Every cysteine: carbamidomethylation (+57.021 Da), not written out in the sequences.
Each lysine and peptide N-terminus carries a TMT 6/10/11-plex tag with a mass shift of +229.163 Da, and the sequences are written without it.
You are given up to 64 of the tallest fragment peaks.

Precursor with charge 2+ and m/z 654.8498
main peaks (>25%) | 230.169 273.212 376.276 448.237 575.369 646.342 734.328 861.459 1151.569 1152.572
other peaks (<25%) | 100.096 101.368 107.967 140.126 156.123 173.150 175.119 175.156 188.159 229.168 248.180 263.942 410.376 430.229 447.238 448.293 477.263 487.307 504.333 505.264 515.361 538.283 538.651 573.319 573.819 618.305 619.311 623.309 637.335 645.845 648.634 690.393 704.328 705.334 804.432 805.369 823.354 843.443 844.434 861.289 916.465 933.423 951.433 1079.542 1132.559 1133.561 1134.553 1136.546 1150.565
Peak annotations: y1 +K (376.276), y2 +Q (504.333), y3 +A (575.369), y4 +D (690.393), y5 +N (804.432), y6 +G (861.459), b1 +W(+31.99) (448.237), b2 +G (505.264), b4 +ND (734.328), b5 +A (805.369), b6 +Q (933.423), y2-17 (487.307), y6-18 (843.443), y6-17 (844.434), a2 (477.263), prec-18^2+ (645.845), prec-17^2+ (646.342), whole tag (230.169)
Assignment: W(+31.99)GNDAQK
Match probability: 0.90
Modifications: dioxidation on W1; Theoretical neutral mass: 1307.6876 Da; Error: -1.9 ppm; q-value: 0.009; Measured neutral mass: 1307.685 Da; Residues whose order the peaks leave open: none

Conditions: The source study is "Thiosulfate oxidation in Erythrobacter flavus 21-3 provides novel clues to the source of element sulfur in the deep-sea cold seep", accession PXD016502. Taxon: Qipengyuania flava. Digestion was done with trypsin. Setup: Q Exactive Plus, HCD.